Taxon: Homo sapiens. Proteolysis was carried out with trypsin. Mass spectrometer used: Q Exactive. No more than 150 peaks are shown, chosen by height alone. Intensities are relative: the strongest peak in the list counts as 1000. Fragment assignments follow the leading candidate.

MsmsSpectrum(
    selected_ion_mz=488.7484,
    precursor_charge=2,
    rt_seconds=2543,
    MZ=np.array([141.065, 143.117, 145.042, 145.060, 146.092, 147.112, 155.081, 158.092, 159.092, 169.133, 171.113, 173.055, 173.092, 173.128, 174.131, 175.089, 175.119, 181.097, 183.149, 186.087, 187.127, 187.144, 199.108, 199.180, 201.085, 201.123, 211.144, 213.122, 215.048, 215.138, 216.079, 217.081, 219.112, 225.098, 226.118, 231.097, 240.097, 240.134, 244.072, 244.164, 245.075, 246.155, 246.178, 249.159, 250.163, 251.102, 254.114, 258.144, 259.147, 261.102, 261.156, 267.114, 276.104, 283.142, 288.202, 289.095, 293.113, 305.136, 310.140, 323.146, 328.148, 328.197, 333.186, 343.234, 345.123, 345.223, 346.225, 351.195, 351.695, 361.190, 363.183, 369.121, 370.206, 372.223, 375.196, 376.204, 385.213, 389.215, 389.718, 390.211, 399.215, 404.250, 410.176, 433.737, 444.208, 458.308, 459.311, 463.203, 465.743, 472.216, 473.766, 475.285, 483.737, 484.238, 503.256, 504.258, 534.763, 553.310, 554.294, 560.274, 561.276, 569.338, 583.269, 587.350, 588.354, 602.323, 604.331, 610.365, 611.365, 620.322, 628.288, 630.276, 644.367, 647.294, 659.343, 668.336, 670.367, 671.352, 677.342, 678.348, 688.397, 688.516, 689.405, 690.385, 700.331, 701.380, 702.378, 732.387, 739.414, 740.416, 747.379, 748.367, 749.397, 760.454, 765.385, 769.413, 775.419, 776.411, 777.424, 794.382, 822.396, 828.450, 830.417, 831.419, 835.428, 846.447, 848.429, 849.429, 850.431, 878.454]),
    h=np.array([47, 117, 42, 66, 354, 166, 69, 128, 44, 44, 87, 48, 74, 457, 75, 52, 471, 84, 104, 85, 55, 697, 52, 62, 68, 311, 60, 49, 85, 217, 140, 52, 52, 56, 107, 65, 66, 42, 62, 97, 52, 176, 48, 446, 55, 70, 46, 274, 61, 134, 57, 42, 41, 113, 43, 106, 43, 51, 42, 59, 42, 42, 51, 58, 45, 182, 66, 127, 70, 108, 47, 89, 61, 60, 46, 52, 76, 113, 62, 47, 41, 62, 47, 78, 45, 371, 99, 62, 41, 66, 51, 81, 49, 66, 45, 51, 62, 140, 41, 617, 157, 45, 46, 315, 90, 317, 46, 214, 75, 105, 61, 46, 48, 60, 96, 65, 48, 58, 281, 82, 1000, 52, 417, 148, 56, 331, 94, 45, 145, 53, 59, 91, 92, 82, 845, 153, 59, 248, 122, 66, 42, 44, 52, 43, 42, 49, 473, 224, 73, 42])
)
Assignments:
* 175.119 = y(1)
* 246.155 = y(2)
* 602.323 = y(5)
* 701.380 = y(6)
* 351.195 = y(6)(2+)
* 848.429 = y(7)
* 276.104 = b(2)
* 158.092 = y(1)-NH3
* 472.216 = y(4)-NH3
* 830.417 = y(7)-H2O
* 351.695 = y(6)(2+)+i
* 702.378 = y(6)+i
* 831.419 = y(7)-H2O+i
* 849.429 = y(7)+i
* 850.431 = y(7)+2i
Candidate: QM(ox)VIENAR
Certainty: 0.70
Close rivals: none found